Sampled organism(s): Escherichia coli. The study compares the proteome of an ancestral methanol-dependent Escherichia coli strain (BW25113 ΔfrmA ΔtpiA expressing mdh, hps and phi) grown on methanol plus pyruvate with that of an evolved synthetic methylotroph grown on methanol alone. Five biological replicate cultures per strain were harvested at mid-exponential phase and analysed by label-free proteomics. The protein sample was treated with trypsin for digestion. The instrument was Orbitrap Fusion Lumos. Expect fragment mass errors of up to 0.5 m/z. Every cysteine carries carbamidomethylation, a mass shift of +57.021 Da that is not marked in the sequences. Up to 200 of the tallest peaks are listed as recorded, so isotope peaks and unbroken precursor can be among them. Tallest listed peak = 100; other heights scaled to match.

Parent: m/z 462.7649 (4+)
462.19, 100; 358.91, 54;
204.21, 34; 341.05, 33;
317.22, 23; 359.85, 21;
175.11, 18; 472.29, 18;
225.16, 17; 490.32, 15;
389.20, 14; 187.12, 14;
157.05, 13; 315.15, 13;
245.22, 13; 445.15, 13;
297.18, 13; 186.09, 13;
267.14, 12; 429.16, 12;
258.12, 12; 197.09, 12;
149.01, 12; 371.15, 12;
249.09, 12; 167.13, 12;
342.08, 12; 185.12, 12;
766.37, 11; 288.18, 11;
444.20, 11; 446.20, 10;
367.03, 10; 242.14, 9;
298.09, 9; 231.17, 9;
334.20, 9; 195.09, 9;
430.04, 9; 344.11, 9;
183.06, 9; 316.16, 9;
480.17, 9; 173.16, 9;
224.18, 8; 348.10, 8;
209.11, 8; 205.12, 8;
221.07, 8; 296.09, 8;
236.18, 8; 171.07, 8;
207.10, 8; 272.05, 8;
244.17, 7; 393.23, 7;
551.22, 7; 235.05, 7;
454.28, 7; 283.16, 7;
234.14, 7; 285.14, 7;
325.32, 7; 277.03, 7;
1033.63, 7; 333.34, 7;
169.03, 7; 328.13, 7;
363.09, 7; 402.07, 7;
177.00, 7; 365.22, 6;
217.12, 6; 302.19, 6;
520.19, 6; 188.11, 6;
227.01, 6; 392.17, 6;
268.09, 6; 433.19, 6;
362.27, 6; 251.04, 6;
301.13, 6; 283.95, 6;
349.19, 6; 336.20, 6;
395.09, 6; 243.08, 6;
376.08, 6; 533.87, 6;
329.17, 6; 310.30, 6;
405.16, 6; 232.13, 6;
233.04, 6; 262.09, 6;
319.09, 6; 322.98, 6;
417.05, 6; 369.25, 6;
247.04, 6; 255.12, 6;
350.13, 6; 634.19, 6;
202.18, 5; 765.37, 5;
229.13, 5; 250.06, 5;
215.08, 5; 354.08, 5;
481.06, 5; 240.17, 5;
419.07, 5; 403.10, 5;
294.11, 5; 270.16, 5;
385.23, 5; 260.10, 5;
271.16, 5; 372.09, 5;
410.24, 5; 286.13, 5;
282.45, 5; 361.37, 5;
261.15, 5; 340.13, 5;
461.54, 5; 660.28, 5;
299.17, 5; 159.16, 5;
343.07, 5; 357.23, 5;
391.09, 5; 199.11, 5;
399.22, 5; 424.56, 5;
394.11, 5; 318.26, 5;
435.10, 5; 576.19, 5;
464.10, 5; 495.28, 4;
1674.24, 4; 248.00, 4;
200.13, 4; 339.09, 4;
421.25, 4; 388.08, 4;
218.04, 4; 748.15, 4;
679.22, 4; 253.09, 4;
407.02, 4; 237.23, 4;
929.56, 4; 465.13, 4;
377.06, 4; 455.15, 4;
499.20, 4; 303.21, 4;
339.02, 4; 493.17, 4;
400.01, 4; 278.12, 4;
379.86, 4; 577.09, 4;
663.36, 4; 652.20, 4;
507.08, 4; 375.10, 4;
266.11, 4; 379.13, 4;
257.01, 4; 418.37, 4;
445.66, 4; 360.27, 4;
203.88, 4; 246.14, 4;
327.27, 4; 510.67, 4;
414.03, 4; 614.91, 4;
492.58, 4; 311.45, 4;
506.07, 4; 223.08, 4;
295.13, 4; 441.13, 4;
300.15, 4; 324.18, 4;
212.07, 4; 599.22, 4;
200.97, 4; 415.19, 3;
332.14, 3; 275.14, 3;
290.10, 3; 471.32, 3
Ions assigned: 204.21 y(2) | 317.22 y(3) | 480.17 y(4) | 551.22 y(5) | 652.20 y(6) | 765.37 y(7) | 419.07 y(8)++ | 242.14 b(2) | 389.20 b(3) | 490.32 b(4) | 766.37 b(14)++ | 224.18 b(2)-H2O | 225.16 b(2)-NH3 | 472.29 b(4)-H2O
Match: KLFTLNTGHAITAYLGK, probability 99%
PTMs: none
Chemical formula: C86H138N22O23
Calculated monoisotopic mass: 1847.0305 Da
Matched intensity: 12%
Cleavages seen: 10 of 16
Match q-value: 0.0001
Organism: Escherichia coli
Observed mass: 1847.030 Da
Residues whose order the peaks leave open: K1-L2, L5-H9, G16-K17